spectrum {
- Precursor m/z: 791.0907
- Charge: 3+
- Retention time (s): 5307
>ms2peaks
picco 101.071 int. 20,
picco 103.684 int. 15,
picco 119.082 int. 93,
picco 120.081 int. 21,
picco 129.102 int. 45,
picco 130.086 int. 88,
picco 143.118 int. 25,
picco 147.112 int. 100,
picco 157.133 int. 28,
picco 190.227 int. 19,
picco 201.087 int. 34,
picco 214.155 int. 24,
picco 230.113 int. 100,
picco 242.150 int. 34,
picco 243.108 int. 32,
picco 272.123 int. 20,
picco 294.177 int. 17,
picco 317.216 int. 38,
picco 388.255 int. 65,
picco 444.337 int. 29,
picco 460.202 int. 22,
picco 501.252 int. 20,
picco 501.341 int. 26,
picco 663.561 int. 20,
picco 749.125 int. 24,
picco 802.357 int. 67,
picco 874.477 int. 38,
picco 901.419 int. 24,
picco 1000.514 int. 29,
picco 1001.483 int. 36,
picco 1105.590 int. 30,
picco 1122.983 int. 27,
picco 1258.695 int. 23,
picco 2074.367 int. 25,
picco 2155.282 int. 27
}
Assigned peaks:
ion	m/z
y1 +K	147.112
y3 +GI	317.216
y4 +A	388.255
y5 +I	501.341
y8 +NQM	874.477
y12	1258.695
b2 +TQ	230.113
b4 +TE	460.202
b7 +IND	802.357
b8 +V	901.419
b9 +V	1000.514
y1-H2O	129.102
y1-NH3	130.086
internal AE	201.087
internal IAG	242.150
internal NQ	243.108
internal AEA	272.123
immonium Q	101.071
Peptide: TQTEINDVVIAEALNQMIAGIK - firm
Molecular formula: C102H175N27O35S; Monoisotopic mass: 2370.2465 Da; Share of listed intensity explained: 63%; Protein match: Dihydroxyacetone kinase subunit L (dhaL, A0A0B7H270); Location: 92-113; Order not fixed by the main ion series: T1-Q2, T3-E4, I5-D7, A11-L14, N15-M17, G20-I21

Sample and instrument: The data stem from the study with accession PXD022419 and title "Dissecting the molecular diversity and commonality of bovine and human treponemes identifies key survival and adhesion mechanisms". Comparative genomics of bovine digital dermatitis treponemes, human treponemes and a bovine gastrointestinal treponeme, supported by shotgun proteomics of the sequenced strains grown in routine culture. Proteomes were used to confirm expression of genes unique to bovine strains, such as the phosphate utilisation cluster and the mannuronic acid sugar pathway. Experimental condition: material: cell pellet. Proteins were subjected to digestion with trypsin. Acquisition was done on Q Exactive.